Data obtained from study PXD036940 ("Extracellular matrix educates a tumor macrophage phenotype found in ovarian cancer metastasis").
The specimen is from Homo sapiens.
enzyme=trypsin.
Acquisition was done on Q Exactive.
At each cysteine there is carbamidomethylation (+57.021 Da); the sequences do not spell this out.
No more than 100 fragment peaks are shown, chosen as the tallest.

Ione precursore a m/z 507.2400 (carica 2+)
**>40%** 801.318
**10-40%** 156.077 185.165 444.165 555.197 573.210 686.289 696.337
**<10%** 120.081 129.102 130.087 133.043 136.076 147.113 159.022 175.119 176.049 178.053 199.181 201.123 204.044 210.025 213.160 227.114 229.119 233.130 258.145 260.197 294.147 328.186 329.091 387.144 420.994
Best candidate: VIDIEGCAH (high, 99%)
PTMs: only the fixed ones | Elemental formula: C42H68N12O15S | Matched intensity: 82% | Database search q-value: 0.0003 | From protein: Cystathionine gamma-lyase (CTH, P32929) | Protein positions: 166-174 | Termini: one end was not made by the enzyme
Peak labels:
156.077	y1+
227.114	y2+
387.144	y3+
444.165	y4+
573.210	y5+
686.289	y6+
801.318	y7+
213.160	b2+
328.186	b3+
555.197	y5-H2O+
185.165	a2+
201.123	int ID-CO
229.119	int ID
133.043	imm. C(cam)